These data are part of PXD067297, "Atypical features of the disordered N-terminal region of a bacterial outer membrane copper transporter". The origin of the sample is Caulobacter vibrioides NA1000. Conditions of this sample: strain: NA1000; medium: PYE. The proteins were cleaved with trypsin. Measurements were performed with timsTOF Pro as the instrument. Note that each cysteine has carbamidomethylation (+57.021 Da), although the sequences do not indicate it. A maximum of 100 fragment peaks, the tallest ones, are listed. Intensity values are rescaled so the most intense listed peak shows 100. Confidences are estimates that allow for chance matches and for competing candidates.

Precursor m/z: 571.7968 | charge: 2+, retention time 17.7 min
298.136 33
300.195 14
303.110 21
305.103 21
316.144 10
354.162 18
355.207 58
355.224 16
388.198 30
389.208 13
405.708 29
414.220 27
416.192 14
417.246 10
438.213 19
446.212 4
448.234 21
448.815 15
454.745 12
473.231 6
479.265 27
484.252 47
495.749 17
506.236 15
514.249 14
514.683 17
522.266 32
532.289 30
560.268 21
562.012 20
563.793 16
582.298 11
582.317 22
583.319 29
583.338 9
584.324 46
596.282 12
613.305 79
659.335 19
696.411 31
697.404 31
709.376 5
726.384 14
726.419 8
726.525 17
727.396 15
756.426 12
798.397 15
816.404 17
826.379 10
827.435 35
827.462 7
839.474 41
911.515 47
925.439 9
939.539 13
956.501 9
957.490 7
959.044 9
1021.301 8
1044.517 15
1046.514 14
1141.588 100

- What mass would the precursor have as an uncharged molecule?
  1141.579 Da = 2 × (m/z − 1.00728).

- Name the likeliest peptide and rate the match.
  VSEMIVEHAK, secure

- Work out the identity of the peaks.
  298.136 (b3-H2O) | 316.144 (b3) | 355.207 (y3) | 405.708 (y7-NH3^2+) | 414.220 (y7^2+) | 484.252 (y4) | 522.266 (y9^2+) | 560.268 (b5) | 583.319 (y5) | 659.335 (b6) | 696.411 (y6) | 827.435 (y7) | 925.439 (b8) | 956.501 (y8)